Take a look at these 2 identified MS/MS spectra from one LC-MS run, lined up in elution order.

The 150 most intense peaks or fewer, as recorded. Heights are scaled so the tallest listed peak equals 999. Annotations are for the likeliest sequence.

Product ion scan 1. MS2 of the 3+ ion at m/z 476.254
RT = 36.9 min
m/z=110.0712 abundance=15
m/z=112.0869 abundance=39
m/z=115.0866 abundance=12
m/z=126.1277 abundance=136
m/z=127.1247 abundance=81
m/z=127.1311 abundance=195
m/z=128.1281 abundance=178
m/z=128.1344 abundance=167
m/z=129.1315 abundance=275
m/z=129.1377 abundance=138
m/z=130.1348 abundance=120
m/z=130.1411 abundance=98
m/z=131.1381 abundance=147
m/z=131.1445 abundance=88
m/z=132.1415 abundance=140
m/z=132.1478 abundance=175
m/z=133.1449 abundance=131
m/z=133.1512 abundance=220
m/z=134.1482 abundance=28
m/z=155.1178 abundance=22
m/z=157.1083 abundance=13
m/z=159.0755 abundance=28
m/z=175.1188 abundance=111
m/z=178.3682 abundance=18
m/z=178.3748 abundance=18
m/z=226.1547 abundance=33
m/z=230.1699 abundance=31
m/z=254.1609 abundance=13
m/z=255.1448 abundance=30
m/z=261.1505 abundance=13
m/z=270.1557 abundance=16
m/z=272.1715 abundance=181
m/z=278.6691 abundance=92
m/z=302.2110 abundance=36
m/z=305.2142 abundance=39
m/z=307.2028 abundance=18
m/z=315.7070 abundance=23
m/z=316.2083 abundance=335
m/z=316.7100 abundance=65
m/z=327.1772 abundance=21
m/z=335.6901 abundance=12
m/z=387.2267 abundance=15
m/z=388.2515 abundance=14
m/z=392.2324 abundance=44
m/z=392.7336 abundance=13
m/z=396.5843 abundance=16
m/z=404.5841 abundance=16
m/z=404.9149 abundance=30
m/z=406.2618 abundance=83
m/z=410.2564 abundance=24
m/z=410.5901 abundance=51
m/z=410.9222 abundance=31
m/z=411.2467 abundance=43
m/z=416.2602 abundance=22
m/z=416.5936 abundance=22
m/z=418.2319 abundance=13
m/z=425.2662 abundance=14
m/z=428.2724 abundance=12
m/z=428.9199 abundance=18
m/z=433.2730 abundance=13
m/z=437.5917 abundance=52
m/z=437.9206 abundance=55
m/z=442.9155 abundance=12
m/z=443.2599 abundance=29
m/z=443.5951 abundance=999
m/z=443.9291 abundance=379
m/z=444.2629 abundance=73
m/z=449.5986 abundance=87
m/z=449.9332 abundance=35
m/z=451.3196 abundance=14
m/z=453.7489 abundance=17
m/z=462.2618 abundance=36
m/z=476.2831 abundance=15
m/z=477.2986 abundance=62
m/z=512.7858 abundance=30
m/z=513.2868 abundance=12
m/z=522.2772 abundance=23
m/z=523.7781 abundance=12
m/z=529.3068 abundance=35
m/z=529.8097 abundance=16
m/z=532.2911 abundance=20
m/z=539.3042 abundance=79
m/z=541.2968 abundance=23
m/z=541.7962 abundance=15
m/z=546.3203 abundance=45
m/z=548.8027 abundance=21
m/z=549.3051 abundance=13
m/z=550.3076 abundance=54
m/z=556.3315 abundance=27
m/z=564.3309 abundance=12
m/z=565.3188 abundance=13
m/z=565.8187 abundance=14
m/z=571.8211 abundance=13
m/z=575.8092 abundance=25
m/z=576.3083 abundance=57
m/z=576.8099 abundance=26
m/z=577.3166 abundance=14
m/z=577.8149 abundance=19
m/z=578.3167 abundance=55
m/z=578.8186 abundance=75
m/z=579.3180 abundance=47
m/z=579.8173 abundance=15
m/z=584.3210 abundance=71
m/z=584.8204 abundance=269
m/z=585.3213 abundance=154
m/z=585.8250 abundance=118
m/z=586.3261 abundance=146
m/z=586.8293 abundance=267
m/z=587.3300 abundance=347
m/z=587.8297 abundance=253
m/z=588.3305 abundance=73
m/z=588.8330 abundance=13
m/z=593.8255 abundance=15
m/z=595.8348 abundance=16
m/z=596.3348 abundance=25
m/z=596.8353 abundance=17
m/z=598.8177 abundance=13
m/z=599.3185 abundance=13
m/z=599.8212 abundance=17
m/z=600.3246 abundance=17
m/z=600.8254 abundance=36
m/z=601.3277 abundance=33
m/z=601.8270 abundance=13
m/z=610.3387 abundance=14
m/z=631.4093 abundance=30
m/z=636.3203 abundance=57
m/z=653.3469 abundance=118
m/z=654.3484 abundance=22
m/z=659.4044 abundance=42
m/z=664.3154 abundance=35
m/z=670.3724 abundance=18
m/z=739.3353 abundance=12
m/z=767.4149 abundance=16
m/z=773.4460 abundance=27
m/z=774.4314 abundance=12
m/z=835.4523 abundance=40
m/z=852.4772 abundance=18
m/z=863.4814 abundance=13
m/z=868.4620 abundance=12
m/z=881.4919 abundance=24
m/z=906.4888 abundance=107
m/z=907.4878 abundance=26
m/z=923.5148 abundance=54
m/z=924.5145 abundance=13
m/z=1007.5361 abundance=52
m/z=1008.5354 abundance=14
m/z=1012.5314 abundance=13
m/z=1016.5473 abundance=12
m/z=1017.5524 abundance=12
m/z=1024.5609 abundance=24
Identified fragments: 443.5951 p-H3PO4 3+; 443.9291 p-H3PO4 3+ iso1; 129.1315 tag reporter; 133.1512 tag reporter; 127.1311 tag reporter; 272.1715 y2; 128.1281 tag reporter; 132.1478 tag reporter; 128.1344 tag reporter; 131.1381 tag reporter; 132.1415 tag reporter; 129.1377 tag reporter; 126.1277 tag reporter; 133.1449 tag reporter; 130.1348 tag reporter; 653.3469 y5-NH3; 175.1188 y1; 130.1411 tag reporter; 278.6691 y4 2+; 131.1445 tag reporter; 406.2618 b1; 127.1247 tag reporter; 539.3042 y4-NH3; 444.2629 p-H3PO4 3+ iso2; 923.5148 y8-H3PO4; 546.3203 b3-H3PO4; 392.2324 y6 2+; 411.2467 y3-NH3; 659.4044 b4-H3PO4; 112.0869 immonium R-NH3; 305.2142 whole tag; 462.2618 y8-H3PO4 2+; 529.3068 b7-H3PO4 2+; 255.1448 y2-NH3; 134.1482 tag reporter; 773.4460 b5-H3PO4; 556.3315 y4; 654.3484 y5-NH3 iso1; 327.1772 y5-NH3 2+; 670.3724 y5; 852.4772 y7-H3PO4; 270.1557 y4-NH3 2+; 529.8097 b7-H3PO4 2+ iso1; 157.1083 y1-H2O; 392.7336 y6 2+ iso1; 924.5145 y8-H3PO4 iso1; 254.1609 y2-H2O; 335.6901 y5 2+; 428.2724 y3
Suggested sequence: [TMTpro]-TAS[Phospho]LNQRPR (almost certain, 99%)
Theoretical neutral mass: 1425.7414 Da
Bond coverage: 7 of 8
Measured neutral mass: 1425.740 Da

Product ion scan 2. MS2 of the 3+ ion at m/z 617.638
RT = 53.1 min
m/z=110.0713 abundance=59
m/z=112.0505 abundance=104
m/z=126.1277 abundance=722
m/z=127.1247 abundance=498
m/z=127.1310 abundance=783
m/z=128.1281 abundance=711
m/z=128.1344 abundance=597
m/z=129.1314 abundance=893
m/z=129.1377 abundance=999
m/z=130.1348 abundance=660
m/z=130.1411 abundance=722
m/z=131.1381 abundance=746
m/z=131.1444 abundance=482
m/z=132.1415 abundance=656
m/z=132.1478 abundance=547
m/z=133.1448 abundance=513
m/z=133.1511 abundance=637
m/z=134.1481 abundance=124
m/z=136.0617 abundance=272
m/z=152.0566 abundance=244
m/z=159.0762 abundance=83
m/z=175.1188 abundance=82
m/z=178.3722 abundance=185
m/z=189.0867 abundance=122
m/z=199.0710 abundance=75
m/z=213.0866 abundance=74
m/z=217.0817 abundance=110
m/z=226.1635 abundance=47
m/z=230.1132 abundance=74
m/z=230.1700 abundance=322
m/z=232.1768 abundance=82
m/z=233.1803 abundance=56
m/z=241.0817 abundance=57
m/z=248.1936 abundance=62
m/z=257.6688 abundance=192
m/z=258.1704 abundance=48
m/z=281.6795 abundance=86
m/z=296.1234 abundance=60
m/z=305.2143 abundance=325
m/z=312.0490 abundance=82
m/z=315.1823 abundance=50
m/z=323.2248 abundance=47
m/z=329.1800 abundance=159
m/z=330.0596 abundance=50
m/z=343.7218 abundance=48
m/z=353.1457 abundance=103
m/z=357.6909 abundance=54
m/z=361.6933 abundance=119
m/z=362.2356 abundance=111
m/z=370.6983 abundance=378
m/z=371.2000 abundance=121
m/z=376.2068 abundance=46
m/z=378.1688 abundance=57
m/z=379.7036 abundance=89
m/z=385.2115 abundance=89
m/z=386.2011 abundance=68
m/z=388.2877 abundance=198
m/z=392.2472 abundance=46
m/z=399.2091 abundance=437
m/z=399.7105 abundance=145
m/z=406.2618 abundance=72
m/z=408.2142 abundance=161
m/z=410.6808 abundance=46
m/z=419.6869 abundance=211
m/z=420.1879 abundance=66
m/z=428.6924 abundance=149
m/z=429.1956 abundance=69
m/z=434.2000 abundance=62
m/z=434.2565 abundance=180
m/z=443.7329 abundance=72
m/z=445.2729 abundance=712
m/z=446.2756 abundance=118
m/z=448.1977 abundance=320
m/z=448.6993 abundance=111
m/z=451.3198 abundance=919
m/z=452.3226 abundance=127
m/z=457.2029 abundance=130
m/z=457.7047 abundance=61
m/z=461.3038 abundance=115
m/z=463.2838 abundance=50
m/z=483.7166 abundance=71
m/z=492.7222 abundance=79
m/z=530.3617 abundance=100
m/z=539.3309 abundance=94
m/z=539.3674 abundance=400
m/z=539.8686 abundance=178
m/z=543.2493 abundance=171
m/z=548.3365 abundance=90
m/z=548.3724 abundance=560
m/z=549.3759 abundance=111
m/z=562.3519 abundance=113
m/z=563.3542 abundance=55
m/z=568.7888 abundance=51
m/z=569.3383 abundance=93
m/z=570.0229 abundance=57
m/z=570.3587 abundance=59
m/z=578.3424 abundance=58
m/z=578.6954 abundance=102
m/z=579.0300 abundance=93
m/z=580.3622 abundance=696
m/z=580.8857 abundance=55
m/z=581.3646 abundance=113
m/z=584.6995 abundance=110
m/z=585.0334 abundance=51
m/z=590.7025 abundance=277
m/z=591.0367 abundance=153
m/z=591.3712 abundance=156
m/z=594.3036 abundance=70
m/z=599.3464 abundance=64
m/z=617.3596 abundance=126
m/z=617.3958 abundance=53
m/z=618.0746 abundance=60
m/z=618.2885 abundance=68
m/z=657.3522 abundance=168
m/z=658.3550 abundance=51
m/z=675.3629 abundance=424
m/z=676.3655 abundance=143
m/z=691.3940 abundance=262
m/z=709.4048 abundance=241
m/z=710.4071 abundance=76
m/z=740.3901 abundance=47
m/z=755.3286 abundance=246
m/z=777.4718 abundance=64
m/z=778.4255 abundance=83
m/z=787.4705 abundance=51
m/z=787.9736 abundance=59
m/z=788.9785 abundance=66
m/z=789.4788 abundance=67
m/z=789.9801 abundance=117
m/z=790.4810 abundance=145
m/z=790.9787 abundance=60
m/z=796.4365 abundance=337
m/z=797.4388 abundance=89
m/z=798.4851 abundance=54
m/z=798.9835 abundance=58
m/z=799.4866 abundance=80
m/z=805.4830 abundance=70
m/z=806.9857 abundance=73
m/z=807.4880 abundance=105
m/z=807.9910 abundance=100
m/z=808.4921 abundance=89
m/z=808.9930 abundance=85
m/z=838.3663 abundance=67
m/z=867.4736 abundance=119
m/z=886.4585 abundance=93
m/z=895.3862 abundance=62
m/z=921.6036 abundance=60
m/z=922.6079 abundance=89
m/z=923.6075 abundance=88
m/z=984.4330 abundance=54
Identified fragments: 129.1377 tag reporter; 451.3198 y1; 129.1314 tag reporter; 127.1310 tag reporter; 131.1381 tag reporter; 126.1277 tag reporter; 130.1411 tag reporter; 445.2729 b2-H3PO4; 128.1281 tag reporter; 580.3622 y2; 130.1348 tag reporter; 132.1415 tag reporter; 133.1511 tag reporter; 128.1344 tag reporter; 132.1478 tag reporter; 133.1448 tag reporter; 127.1247 tag reporter; 131.1444 tag reporter; 796.4365 y4; 305.2143 whole tag; 691.3940 y3-H2O; 755.3286 b4; 709.4048 y3; 543.2493 b2; 657.3522 b4-H3PO4; 452.3226 y1 iso1; 134.1481 tag reporter; 867.4736 y5; 446.2756 b2-H3PO4 iso1; 581.3646 y2 iso1; 562.3519 y2-H2O; 362.2356 b1; 886.4585 b7-H3PO4; 797.4388 y4 iso1; 281.6795 y2-H2O 2+; 778.4255 y4-H2O; 710.4071 y3 iso1; 230.1132 TGA internal; 838.3663 b5-H2O; 895.3862 b6-H2O; 563.3542 y2-H2O iso1; 984.4330 b7; 658.3550 b4-H3PO4 iso1; 226.1635 y1 2+
Suggested sequence: [TMTpro]-GT[Phospho]PDTGAASEEK[TMTpro] (almost certain, 99%)
Theoretical neutral mass: 1849.8956 Da
Bond coverage: 8 of 11
Measured neutral mass: 1849.892 Da

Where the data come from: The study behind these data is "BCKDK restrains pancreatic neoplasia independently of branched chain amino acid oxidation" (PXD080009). The material is from Mus musculus. Conditions of this sample: material: pancreas tissue; extract: phosphopeptide enrichment (Fe-NTA). Protein cleavage by trypsin. Mass spectrometer Orbitrap Fusion Lumos, fragmentation HCD.